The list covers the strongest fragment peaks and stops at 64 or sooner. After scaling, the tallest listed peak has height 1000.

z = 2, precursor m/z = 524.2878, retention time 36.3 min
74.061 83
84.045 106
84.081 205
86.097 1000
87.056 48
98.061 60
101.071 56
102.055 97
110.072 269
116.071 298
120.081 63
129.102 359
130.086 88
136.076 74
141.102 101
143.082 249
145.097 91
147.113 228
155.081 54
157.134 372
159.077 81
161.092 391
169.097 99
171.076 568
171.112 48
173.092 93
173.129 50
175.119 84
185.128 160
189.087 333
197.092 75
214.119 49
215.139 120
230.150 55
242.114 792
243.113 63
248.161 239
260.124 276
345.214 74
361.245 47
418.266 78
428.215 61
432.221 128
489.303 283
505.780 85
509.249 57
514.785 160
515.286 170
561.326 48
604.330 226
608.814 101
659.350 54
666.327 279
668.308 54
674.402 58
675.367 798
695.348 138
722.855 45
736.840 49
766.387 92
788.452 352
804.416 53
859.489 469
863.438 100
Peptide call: STAIADAGLTK (confident, 99%)
Chemical formula: C44H78N12O17
Monoisotopic mass: 1046.5608 Da
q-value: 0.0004
Protein: Plasmid partitioning protein RepA (LMG27198_49120, A0A9W6GZV7)
Residues the ladder does not order: S1-T2
Explained peaks: [(74.061, "Imm-T"), (84.081, "Imm-K-NH3"), (86.097, "Imm-L/I"), (129.102, "y1-H2O"), (130.086, "y1-NH3"), (145.097, "internal TA-CO"), (147.113, "y1"), (155.081, "internal TA-H2O"), (157.134, "internal AI-CO"), (161.092, "a2"), (171.076, "b2-H2O"), (171.112, "internal GL"), (173.092, "internal TA"), (185.128, "internal AI"), (189.087, "b2"), (215.139, "internal LT"), (230.150, "y2-H2O"), (242.114, "b3-H2O"), (248.161, "y2"), (260.124, "b3"), (361.245, "y3"), (418.266, "y4"), (489.303, "y5"), (515.286, "parent-H2O++"), (604.330, "y6"), (675.367, "y7"), (788.452, "y8"), (859.489, "y9")]

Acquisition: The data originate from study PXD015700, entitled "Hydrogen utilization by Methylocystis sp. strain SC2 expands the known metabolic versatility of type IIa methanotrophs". The sample under study is from Methylocystis hydrogenophila. Recorded for this sample: strain: SC2; material: cells. enzyme=trypsin. Recorded on Q Exactive.